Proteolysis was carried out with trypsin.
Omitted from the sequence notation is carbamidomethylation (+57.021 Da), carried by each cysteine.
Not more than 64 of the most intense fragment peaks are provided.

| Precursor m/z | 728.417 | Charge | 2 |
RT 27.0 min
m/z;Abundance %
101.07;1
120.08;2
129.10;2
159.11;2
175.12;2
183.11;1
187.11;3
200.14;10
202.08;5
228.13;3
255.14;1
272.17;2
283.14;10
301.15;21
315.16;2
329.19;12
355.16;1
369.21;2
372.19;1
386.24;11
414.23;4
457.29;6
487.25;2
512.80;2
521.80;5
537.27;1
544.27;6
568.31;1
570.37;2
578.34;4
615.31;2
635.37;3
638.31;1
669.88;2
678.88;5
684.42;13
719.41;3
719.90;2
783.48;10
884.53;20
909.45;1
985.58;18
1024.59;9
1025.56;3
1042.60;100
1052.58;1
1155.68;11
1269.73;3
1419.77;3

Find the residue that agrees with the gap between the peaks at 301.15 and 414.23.
Measured gap 113.08 versus residue mass 113.08: a match to leucine or isoleucine (L/I).

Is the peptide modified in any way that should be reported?
No, nothing to report.

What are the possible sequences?
VSNIGTTVNIKGPR 0.99

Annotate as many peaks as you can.
y1 175.12
y2 272.17
y3 329.19
y4 457.29
y5 570.37
y6 684.42
y7 783.48
y8 884.53
y9 985.58
y10 1042.60
y10^2 521.80
y11 1155.68
y11^2 578.34
y12 1269.73
y12^2 635.37
y13^2 678.88
b2 187.11
b3 301.15
b4 414.23
y2-NH3 255.14
y10-H2O 1024.59
y10-NH3 1025.56
y10-H2O^2 512.80
y13-H2O^2 669.88
b3-H2O 283.14
a2 159.11
a4 386.24
precursor-H2O^2 719.41
precursor-NH3^2 719.90
NI-CO internal 200.14
SN internal 202.08
NI internal 228.13
SNI internal 315.16
SNIG internal 372.19

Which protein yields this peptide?
K Homology domain-containing protein (SMACR_06322, A0A8S9A2Y0), residues 667 to 680.

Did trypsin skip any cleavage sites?
After K11; 1 in total.

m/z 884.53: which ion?
The identity of the m/z 884.53 peak is y8: the last 8 residues (TVNIKGPR), charge 1+.

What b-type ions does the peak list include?
b2, b3 and b4.